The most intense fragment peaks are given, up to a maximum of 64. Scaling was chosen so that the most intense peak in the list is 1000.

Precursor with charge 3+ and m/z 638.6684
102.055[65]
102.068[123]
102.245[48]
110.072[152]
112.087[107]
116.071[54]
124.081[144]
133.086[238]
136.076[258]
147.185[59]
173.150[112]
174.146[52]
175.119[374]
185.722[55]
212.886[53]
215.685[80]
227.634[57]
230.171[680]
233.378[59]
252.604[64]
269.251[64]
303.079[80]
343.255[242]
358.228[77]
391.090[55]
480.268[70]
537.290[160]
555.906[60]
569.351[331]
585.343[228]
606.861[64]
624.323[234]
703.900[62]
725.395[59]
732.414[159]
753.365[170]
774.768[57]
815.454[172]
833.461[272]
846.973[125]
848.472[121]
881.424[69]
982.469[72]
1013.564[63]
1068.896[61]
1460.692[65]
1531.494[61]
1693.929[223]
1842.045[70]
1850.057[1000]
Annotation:
175.119,y1
480.268,y4
537.290,y5
624.323,y6
753.365,y7
881.424,y8
982.469,y9
343.255,b1
569.351,b3
732.414,b4
833.461,b5
815.454,b5-H2O
102.055,E immonium
110.072,H immonium
112.087,R-NH3 immonium
136.076,Y immonium
230.171,tag ion
Hits: {"[TMT6plex]-LPEYTVTQESGPAHR": "99%"}
Modified residues: a TMT 6/10/11-plex tag on the N-terminus
Bonds covered: 11 of 14
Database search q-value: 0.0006

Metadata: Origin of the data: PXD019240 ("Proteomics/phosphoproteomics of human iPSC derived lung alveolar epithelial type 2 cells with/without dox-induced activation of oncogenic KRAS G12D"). The sample is from Homo sapiens. Recorded for this sample: strain: iPSC line with NKX2-1 GFP and SFTPC tdTomato reporters; material: iPSC-derived alveolar epithelial type 2 cells; genotype: doxycycline-inducible KRAS G12D in AAVS1; extract: whole proteome; tmt mix: doxycycline vs vehicle. Enzyme: trypsin. Instrument = Q Exactive HF-X. Peaks come from MaxQuant's processed lists, in which most multiply charged fragments are given as 1+.